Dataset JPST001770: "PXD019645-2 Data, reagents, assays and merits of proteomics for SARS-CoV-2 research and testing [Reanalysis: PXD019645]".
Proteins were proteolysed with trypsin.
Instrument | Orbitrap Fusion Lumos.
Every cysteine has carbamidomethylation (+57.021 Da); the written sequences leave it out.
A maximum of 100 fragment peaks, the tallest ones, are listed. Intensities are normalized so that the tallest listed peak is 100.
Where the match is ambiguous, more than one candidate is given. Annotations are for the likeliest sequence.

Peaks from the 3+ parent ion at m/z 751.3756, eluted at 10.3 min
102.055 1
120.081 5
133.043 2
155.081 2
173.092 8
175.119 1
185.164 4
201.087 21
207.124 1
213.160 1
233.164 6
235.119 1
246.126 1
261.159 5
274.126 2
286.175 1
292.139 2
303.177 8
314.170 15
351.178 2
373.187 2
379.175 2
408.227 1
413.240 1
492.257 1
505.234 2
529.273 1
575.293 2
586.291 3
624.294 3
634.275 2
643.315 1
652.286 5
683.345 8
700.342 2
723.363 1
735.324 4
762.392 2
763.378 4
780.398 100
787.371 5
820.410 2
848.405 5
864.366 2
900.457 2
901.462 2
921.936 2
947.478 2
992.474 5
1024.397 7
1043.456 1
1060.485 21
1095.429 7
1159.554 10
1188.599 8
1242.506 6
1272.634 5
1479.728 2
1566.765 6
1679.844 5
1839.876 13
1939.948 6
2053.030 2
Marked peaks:
y1 +R	175.119
y3 +GA	303.177
y5 +PE	529.273
y6 +G	586.291
y7 +P	683.345
y8 +P	780.398
y10 +PD	992.474
y12 +PV	1188.599
y15 +GPH	1479.728
y16 +S	1566.765
y17 +L	1679.844
y18 +C	1839.876
b2 +AE	201.087
b3 +L	314.170
b4 +V	413.240
y8-H2O	762.392
y8-NH3	763.378
a2	173.092
a3	286.175
internal GP	155.081
internal LV-CO	185.164
internal PH-CO	207.124
internal LV	213.160
internal PH	235.119
internal GPH	292.139
internal LVC	373.187
internal PHPVPD	643.315
imm. E	102.055
imm. C(cam)	133.043
Match: AELVCLSGPHPVPDPPGPEGAR 99%
Modified residues: only the fixed ones
Precursor mass error: -0.3 ppm
Share of listed intensity explained: 63%
Bonds covered: 14 of 21
Precursor neutral mass: 2251.105 Da